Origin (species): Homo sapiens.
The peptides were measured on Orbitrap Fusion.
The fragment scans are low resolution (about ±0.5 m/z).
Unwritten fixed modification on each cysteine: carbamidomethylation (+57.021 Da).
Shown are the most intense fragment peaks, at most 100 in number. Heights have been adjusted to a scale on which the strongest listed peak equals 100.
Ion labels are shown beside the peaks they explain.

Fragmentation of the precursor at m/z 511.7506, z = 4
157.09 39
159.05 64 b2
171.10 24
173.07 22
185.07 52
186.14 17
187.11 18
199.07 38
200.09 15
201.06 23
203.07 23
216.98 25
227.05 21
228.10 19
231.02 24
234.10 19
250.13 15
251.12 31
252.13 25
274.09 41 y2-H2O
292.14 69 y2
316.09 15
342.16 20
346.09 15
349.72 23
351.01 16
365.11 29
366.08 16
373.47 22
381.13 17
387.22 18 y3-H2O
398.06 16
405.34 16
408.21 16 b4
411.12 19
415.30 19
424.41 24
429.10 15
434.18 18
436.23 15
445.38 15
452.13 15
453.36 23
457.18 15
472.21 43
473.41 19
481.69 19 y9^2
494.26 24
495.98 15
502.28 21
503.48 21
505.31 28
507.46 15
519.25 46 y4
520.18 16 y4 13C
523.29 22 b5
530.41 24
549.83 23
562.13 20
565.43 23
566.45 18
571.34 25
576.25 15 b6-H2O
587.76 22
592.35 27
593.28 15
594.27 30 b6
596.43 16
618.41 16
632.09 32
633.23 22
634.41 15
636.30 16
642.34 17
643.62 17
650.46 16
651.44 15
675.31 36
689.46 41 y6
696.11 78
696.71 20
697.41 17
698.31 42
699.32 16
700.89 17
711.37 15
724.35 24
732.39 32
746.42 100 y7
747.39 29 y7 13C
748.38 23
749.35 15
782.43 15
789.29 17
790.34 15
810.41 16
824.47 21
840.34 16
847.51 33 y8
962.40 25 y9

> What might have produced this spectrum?
SAIK[Label:13C(6)15N(2)]DAEEDDDTGGINLHK[Label:13C(6)15N(2)], 99%

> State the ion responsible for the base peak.
At m/z 746.42: y7, corresponding to the last 7 residues (GGINLHK), charge 1+.

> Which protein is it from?
Probable ATP-dependent RNA helicase DDX10 (DDX10, Q13206), residues 706 to 724.